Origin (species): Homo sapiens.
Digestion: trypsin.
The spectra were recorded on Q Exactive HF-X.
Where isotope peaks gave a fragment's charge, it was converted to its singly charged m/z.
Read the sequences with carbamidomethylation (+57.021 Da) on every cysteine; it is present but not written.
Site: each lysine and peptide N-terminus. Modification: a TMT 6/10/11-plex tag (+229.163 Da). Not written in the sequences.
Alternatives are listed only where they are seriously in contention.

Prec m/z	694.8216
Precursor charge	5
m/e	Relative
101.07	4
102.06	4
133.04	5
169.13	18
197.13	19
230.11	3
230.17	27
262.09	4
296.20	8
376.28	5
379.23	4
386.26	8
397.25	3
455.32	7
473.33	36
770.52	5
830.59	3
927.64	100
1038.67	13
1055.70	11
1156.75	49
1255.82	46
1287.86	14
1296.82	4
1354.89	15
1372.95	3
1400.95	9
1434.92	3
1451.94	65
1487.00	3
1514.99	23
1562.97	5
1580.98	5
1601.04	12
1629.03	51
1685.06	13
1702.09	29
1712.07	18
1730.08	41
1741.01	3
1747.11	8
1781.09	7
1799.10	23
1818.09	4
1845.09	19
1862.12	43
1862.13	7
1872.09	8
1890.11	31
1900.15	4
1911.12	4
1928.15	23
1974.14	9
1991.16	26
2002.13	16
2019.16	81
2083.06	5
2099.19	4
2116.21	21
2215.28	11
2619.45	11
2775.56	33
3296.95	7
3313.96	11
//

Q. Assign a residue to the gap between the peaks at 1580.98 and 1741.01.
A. Delta = 160.03; match: cysteine (C) with carbamidomethylation (residue mass 160.03).

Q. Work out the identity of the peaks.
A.
101.07	imm. Q
102.06	imm. E
133.04	imm. C(cam)
169.13	int(PV-28)
197.13	int(PV)
230.11	int(TQ)
230.17	intact tag
262.09	int(TC)
296.20	int(PVV)
376.28	y1
397.25	int(PVVT)
455.32	y2-18
473.33	y2
830.59	y3
927.64	y4
1038.67	y5-17
1055.70	y5
1156.75	y6
1255.82	y7
1287.86	b5
1354.89	y8
1372.95	a6
1400.95	b6
1434.92	y9-17
1451.94	y9
1487.00	a7
1514.99	b7
1562.97	y10-18
1580.98	y10
1601.04	a8
1629.03	b8
1702.09	a9
1712.07	b9-18
1730.08	b9
1741.01	y11
1862.12	a10
1872.09	b10-18
1890.11	b10
1991.16	a11
2002.13	b11-17
2019.16	b11
2099.19	b12-17
2116.21	b12
2215.28	b13

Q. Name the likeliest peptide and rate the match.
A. TKIKELNNTCEPVVTQPKPK, probability 98%